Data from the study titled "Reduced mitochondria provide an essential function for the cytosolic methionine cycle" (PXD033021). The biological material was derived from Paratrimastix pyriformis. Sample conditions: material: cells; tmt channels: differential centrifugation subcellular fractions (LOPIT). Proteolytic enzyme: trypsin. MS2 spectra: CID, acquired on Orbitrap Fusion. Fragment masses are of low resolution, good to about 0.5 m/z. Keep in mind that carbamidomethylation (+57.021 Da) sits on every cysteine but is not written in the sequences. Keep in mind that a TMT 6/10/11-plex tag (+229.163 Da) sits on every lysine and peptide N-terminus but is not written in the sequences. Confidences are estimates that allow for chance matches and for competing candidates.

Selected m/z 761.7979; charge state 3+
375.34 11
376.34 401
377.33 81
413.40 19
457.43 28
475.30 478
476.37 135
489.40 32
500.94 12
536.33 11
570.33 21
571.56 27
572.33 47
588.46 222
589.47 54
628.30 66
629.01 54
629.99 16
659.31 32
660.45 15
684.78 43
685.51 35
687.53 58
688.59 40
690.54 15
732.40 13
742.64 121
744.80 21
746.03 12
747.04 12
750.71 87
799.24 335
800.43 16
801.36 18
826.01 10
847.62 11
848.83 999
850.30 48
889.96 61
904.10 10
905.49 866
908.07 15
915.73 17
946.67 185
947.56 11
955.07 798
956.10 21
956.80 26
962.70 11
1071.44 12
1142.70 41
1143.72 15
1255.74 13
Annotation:
m/z 376.34: y1 +K
m/z 475.30: y2 +V
m/z 588.46: y3 +L
m/z 687.53: y4 +V
m/z 659.31: b4
m/z 1142.70: b9
m/z 1255.74: b10 +I
m/z 628.30: b10²⁺
m/z 742.64: b12²⁺ +LD
m/z 799.24: b13²⁺ +L
m/z 848.83: b14²⁺ +V
m/z 905.49: b15²⁺ +L
m/z 457.43: y2-H2O
m/z 377.33: y1 13C
m/z 476.37: y2 13C
m/z 589.47: y3 13C
m/z 660.45: b4 13C
m/z 1143.72: b9 13C
Ranked matches:
- GCIVSPDIAILDLVLVK (confidence 0.99)
Theoretical neutral mass: 2282.3689 Da
Mass error: +1.3 ppm
Share of listed intensity explained: 69%
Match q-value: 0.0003
From protein: 40S ribosomal protein S6 (PAPYR_10162, A0ABQ8UC79)
Organism: Paratrimastix pyriformis
Measured neutral mass: 2282.372 Da
Order taken from the database: G1-V4, S5-A9, L11-D12